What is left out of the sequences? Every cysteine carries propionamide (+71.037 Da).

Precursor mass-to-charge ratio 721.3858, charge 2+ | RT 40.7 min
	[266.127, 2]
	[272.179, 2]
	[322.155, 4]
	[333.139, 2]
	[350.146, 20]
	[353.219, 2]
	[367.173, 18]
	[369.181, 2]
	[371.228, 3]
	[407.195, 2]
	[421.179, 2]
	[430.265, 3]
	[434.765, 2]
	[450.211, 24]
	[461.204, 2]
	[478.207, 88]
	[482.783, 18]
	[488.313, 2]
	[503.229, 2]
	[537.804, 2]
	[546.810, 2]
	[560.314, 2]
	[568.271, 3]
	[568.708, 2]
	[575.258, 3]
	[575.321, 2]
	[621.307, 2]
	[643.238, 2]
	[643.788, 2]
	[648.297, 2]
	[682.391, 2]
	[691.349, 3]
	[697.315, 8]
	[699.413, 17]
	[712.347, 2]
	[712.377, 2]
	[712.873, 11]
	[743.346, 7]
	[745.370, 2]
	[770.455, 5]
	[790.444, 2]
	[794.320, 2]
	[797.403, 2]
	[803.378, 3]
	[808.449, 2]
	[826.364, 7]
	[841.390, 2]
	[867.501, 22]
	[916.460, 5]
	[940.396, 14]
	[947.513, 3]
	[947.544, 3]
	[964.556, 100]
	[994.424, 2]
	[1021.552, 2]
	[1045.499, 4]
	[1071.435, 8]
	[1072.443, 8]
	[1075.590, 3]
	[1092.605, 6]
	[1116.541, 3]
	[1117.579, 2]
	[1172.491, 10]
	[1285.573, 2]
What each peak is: {"488.313": "y4", "699.413": "y6 +PN", "770.455": "y7 +A", "867.501": "y8 +P", "964.556": "y9 +P", "482.783": "y9^2", "1092.605": "y10 +Q", "546.810": "y10^2", "350.146": "b3 +[Gln->pyro-Glu]-QTH", "478.207": "b4 +Q", "575.258": "b5 +P", "743.346": "b7 +PA", "682.391": "y6-17", "947.544": "y9-17", "1075.590": "y10-17", "537.804": "y10-18^2", "322.155": "a3", "450.211": "a4", "712.377": "parent-18^2", "712.873": "parent-17^2", "367.173": "THQ internal"}
Potential peptides:
#1 [Gln->pyro-Glu]-QTHQPPAPNSLIR | 0.99
Monoisotopic mass: 1440.7474 Da | Mass error: +6.7 ppm | Cleavages seen: 6 of 12 | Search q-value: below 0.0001 | Source protein: Complement C1q subcomponent subunit C (C1QC, P02747) | Residues: 127-139 | Taxon: Homo sapiens | Neutral mass: 1440.757 Da | Stretches of unproven order: Q1-H3, P8-N9, S10-R13

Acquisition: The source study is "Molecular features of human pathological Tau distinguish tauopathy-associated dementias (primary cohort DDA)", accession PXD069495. Origin (species): Homo sapiens. Sample details: material: cerebral cortex; clinical group: chronic traumatic encephalopathy; extract: sarkosyl-insoluble fraction. The digestion used trypsin. Acquisition was done on timsTOF Pro.